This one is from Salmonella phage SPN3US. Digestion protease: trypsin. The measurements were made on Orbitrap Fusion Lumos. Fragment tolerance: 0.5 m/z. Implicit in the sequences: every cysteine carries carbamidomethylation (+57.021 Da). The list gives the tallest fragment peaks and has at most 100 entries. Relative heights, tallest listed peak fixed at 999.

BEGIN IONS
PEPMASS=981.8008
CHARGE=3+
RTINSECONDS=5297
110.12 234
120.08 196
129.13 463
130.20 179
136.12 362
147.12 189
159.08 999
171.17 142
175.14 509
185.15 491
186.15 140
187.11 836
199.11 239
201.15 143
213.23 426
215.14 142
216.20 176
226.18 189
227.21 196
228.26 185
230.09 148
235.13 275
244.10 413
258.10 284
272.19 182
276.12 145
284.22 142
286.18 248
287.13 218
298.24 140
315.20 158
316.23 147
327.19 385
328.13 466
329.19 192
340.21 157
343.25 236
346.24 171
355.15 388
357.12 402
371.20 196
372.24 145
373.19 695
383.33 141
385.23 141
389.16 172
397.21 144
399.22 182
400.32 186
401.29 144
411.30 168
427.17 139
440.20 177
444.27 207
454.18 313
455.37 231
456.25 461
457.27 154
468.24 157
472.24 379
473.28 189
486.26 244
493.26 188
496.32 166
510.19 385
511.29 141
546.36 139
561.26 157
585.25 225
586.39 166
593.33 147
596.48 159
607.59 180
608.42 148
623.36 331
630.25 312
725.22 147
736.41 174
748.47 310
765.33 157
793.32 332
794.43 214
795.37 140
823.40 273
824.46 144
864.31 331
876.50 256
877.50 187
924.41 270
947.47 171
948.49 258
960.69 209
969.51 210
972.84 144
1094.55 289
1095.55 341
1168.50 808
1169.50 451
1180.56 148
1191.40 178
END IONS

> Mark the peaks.
* 175.14 = y1
* 510.19 = y4
* 623.36 = y5
* 736.41 = y6
* 823.40 = y7
* 924.41 = y8
* 1168.50 = y10
* 748.47 = y13 2+
* 187.11 = b2
* 258.10 = b3
* 373.19 = b4
* 472.24 = b5
* 585.25 = b6
* 948.49 = b9
* 272.19 = y2-H2O
* 355.15 = b4-H2O
* 1095.55 = b20-H2O 2+
* 159.08 = a2
* 444.27 = a5
* 110.12 = imm H
* 120.08 = imm F
* 136.12 = imm Y
* 511.29 = y4 M+1
* 824.46 = y7 M+1
* 1169.50 = y10 M+1

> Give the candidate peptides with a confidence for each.
SVADVLPHEEHYAPDDPFTSLIGYDR
Confidence: almost certain, 99%

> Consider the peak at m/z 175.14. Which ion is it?
At m/z 175.14 the ion is y1, which denotes the last residue (R), charge 1+.

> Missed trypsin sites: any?
No.

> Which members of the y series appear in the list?
y1, y4, y5, y6, y7, y8, y10 and y13.

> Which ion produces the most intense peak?
mz=159.08; ion=a2; description=the first 2 residues (SV), charge 1+, minus CO